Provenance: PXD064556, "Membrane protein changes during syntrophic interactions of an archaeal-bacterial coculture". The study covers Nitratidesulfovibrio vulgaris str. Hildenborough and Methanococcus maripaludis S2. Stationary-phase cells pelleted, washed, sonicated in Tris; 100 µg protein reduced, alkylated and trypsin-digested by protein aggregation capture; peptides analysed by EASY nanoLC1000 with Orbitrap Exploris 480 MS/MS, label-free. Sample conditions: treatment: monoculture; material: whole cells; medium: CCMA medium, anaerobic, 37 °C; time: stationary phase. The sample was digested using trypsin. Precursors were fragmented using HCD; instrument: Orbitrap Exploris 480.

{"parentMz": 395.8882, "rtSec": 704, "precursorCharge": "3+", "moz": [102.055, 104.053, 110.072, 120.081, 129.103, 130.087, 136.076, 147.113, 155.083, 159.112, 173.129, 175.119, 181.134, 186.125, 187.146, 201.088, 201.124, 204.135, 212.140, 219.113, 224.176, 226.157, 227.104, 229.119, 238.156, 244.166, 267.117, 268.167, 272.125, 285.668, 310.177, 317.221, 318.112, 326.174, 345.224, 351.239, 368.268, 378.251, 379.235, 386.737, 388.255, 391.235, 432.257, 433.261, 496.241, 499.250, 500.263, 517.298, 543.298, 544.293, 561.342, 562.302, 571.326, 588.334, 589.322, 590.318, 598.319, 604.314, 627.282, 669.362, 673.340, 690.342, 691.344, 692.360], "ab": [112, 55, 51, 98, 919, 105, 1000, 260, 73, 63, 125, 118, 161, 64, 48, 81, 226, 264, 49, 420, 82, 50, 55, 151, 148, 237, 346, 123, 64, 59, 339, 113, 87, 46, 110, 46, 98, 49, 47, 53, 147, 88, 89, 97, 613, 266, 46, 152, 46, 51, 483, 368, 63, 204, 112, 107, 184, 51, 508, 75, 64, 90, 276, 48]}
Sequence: SGKPEVAEAIGK (99%)
PTMs: none; Precursor mass error: +2.2 ppm; Matched intensity: 28%; Bond coverage: 7 of 11; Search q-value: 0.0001; Organism: Methanococcus maripaludis; Measured neutral mass: 1184.643 Da; Order not fixed by the main ion series: S1-E5
Assigned peaks: y1-H2O = 129.10; b5 = 499.25; y2 = 204.14; y1 = 147.11; y6 = 588.33; b6 = 598.32; y5 = 517.30; y4 = 388.26; y3 = 317.22; Imm-E = 102.06; y1-NH3 = 130.09; b7 = 669.36; y2-H2O = 186.13; y3^2+ = 159.11; y6-H2O^2+ = 285.67; b7-H2O^2+ = 326.17